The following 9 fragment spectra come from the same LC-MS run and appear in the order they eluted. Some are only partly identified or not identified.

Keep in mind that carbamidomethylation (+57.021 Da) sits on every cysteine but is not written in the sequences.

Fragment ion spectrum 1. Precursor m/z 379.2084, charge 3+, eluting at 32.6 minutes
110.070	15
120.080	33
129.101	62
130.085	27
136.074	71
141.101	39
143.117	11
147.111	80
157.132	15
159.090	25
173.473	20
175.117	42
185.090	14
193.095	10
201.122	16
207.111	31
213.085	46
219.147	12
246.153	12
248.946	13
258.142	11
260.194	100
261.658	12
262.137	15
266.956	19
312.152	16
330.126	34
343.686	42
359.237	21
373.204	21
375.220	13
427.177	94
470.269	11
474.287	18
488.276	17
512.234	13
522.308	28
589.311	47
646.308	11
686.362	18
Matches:
1. KQEVYELAR, probability 0.60
2. another sequence or form, probability 0.40
Fragment ions: 120.080 -> b2-H2O^2+, 136.074 -> immonium Y, 175.117 -> y1, 185.090 -> b3-NH3^2+, 246.153 -> y2, 359.237 -> y3, 373.204 -> precursor-H2O^3+, 470.269 -> y4-H2O, 488.276 -> y4

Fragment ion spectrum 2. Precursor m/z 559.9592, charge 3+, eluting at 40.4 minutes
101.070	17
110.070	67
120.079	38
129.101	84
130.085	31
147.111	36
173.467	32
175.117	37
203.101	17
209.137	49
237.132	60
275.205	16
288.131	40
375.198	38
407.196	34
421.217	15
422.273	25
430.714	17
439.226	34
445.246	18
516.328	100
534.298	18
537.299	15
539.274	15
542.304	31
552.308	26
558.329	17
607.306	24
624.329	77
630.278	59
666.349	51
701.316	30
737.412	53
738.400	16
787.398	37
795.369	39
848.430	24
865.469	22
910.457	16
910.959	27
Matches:
1. HVTTLNM[+15.9949]QLSDFKK, probability 0.99
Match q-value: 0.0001 | Protein's organism: Labeo rohita | Order not shown by the fragments: H1-V2
Fragment ions: 101.070 -> immonium Q, 110.070 -> immonium H, 120.079 -> immonium F, 129.101 -> y1-H2O, 130.085 -> y1-NH3, 147.111 -> y1, 203.101 -> int. TT, 209.137 -> a2, 237.132 -> b2, 275.205 -> y2, 407.196 -> b7^2+, 421.217 -> b4-H2O, 422.273 -> y3, 439.226 -> b4, 534.298 -> b5-H2O, 537.299 -> y4, 552.308 -> b5, 607.306 -> y5-NH3, 624.329 -> y5, 666.349 -> b6, 737.412 -> y6, 795.369 -> b7-H2O, 865.469 -> y7

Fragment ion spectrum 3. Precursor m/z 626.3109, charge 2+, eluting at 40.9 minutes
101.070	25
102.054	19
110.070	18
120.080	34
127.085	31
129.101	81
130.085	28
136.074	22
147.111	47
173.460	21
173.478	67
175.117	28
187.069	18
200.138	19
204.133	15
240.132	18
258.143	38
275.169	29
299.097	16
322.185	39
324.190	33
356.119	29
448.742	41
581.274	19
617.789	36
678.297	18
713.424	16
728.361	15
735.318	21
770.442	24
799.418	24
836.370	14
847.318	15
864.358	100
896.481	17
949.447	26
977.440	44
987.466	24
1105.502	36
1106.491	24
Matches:
1. RNEFMGELQK, probability 0.90
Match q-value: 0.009 | Order not shown by the fragments: R1-M5
Fragment ions: 101.070 -> immonium Q, 102.054 -> immonium E, 120.080 -> immonium F, 129.101 -> y1-H2O, 130.085 -> y1-NH3, 147.111 -> y1, 258.143 -> y2-NH3, 275.169 -> y2, 617.789 -> precursor-NH3^2+, 678.297 -> b5, 735.318 -> b6, 836.370 -> a7, 864.358 -> b7, 949.447 -> a8, 977.440 -> b8, 1105.502 -> b9

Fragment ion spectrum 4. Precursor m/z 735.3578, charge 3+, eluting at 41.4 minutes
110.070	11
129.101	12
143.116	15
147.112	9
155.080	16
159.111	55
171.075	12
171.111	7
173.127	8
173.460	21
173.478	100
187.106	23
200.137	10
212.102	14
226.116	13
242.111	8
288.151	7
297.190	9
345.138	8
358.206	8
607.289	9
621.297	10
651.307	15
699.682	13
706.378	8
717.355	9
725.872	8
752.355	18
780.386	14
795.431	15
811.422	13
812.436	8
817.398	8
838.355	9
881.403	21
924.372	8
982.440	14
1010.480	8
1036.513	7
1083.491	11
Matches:
1. SVTSTQTITTTTTETTQM[+15.9949]QK, probability 0.90
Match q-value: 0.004 | Protein's organism: Labeo rohita | Order not shown by the fragments: S1-V2, S4-T11, T16-Q19
Fragment ions: 129.101 -> y1-H2O, 147.112 -> y1, 159.111 -> a2, 187.106 -> b2, 288.151 -> b3, 358.206 -> y3-CH4SO, 651.307 -> y5, 752.355 -> y6, 817.398 -> y7-CH4SO, 881.403 -> y7, 982.440 -> y8, 1083.491 -> y9

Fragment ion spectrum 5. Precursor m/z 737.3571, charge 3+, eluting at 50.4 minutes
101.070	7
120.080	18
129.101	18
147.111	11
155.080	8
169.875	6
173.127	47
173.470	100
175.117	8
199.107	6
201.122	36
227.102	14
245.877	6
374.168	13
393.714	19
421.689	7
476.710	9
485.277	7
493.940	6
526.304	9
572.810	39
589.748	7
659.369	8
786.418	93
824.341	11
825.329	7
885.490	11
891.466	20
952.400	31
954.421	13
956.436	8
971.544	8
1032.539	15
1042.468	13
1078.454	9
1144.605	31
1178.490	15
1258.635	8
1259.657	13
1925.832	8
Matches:
1. VQQHSDEQPEFVPYTHLR, probability 0.90
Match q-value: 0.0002 | Order not shown by the fragments: V1-E7, P9-E10, P13-Y14, T15-L17
Fragment ions: 101.070 -> immonium Q, 120.080 -> immonium F, 175.117 -> y1, 374.168 -> int. PEF, 393.714 -> y6^2+, 476.710 -> b8^2+, 526.304 -> y4, 589.748 -> b10^2+, 786.418 -> y6, 824.341 -> b7, 885.490 -> y7, 952.400 -> b8, 1032.539 -> y8, 1178.490 -> b10, 1258.635 -> y10

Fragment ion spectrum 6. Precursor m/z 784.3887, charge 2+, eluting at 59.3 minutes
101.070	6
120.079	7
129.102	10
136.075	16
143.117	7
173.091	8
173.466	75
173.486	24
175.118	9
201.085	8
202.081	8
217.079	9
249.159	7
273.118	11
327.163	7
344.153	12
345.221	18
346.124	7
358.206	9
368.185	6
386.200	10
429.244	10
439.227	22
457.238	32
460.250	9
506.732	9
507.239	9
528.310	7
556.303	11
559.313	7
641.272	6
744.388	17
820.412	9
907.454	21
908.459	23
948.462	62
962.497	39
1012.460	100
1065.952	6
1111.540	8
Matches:
1. SGGALAVPGPM[+15.9949]GPMGPR, probability 0.55
2. SGGALAVPGPMGPM[+15.9949]GPR, probability 0.30
Fragment ions (first sequence): 175.118 -> y1, 202.081 -> b3, 273.118 -> b4, 358.206 -> a5, 368.185 -> b5-H2O, 386.200 -> b5, 429.244 -> a6, 439.227 -> b6-H2O, 457.238 -> b6, 506.732 -> y10^2+, 507.239 -> y10^2+ isotope, 528.310 -> a7, 556.303 -> b7, 948.462 -> y10-CH4SO, 1012.460 -> y10, 1111.540 -> y11

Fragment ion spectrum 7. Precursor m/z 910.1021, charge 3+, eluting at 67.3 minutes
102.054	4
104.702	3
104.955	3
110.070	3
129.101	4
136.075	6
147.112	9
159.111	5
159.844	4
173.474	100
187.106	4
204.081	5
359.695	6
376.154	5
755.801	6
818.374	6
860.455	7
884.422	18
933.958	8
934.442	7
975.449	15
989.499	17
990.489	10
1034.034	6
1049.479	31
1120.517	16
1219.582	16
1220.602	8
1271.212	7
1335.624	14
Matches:
1. VSEGNDM[+15.9949]LVGQYTDTLETQHAYIK, probability 0.90
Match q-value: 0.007 | Protein's organism: Labeo rohita | Order not shown by the fragments: V1-S2, E3-L8, G10-L16, T18-I23
Fragment ions: 102.054 -> immonium E, 110.070 -> immonium H, 129.101 -> y1-H2O, 136.075 -> immonium Y, 147.112 -> y1, 159.111 -> a2, 187.106 -> b2, 376.154 -> int. DM[+15.9949]L, 860.455 -> y7, 884.422 -> y15^2+, 933.958 -> y16^2+, 989.499 -> y8

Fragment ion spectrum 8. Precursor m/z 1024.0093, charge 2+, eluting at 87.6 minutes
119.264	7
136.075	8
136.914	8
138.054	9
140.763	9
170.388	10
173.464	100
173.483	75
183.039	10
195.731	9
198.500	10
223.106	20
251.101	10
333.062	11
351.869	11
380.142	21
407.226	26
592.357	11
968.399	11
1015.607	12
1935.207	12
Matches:
1. SYELCDTYPTVLVVPYK, probability 0.85
2. another sequence or form, probability 0.15
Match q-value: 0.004 | Protein's organism: Labeo rohita | Order not shown by the fragments: S1-Y2, L4-Y8, P9-V14, P15-K17
Fragment ions: 136.075 -> immonium Y, 223.106 -> a2, 251.101 -> b2, 380.142 -> b3, 407.226 -> y3, 1015.607 -> y9

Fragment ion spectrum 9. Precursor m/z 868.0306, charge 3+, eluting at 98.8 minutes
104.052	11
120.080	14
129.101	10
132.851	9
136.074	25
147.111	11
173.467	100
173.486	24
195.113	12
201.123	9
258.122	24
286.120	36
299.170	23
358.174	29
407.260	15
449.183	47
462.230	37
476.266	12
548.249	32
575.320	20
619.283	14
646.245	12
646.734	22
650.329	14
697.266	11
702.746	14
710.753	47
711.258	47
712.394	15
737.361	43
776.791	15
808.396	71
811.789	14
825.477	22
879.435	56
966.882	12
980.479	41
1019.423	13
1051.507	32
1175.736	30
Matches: not identified

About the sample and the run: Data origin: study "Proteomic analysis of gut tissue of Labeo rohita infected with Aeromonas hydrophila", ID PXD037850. Biological source: Labeo rohita. Sample conditions: material: intestine tissue; treatment: vehicle (PBS injection); time: 48 hours post infection. The digest was prepared with trypsin. The fragmentation method was HCD, and the measurements were made on Orbitrap Fusion.